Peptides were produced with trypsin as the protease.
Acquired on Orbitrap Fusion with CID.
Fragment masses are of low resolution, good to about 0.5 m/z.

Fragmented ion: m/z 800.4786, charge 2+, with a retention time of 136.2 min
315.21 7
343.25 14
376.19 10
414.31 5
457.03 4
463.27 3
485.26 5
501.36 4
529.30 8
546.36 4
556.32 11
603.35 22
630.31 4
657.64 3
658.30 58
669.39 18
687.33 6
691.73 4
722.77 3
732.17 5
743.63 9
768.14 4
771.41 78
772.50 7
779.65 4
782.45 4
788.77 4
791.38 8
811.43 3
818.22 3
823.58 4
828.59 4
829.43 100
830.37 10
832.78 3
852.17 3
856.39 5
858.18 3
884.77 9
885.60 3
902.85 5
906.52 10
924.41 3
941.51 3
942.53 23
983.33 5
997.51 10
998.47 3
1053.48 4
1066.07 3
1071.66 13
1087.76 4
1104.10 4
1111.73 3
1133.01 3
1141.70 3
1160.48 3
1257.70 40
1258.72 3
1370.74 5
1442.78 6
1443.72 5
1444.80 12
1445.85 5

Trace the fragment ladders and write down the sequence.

Precursor neutral mass is 1598.943 Da (m/z 800.4786, charge state 2+).

y series, C-terminal end first, starting from the mass of water plus a proton (19.018):
y1 376.19: +357.17 = K(+229.16)
y3 546.36: +170.17 = possibly A + V, or G + L/I (order not shown)
y4 603.35: +56.99 = G
y6 829.43: +226.08 = possibly E + P, or L/I + L/I (order not shown)
y7 942.53: +113.10 = L/I
y8 1071.66: +129.13 = E
y9 1257.70: +186.04 = W
How far from the last y ion to MH+? 342.25 = L/I with the terminal +229.16

b fragments, read from the N-terminus, starting with one proton (1.007):
b1 343.25: +342.24 = L/I with the terminal +229.16
b3 658.30: +315.05 = possibly E + W (order not shown)
b4 771.41: +113.11 = L/I
b6 997.51: +226.10 = possibly E + P, or L/I + L/I (order not shown)

The steps fix (tmt)-LWEL<226.10>G<170.17>K(tmt), where a mass stands for residues that they leave open. Each L may be isoleucine.

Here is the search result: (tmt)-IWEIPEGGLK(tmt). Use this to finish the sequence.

226.10 = PE (calculated 226.095)
170.17 = GL (calculated 170.106)
The peptide's calculated mass is 1598.944 Da.

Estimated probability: 0.99
Peak assignments: 315.21 (a1+), 343.25 (b1+), 376.19 (y1+), 501.36 (a2+), 546.36 (y3+), 603.35 (y4+), 630.31 (a3+), 658.30 (b3+), 771.41 (b4+), 772.50 (b4+ 13C), 791.38 (precursor-H2O++), 811.43 (y6-H2O+), 829.43 (y6+), 830.37 (y6+ 13C), 942.53 (y7+), 997.51 (b6+), 998.47 (b6+ 13C), 1053.48 (y8-H2O+), 1071.66 (y8+), 1257.70 (y9+), 1258.72 (y9+ 13C)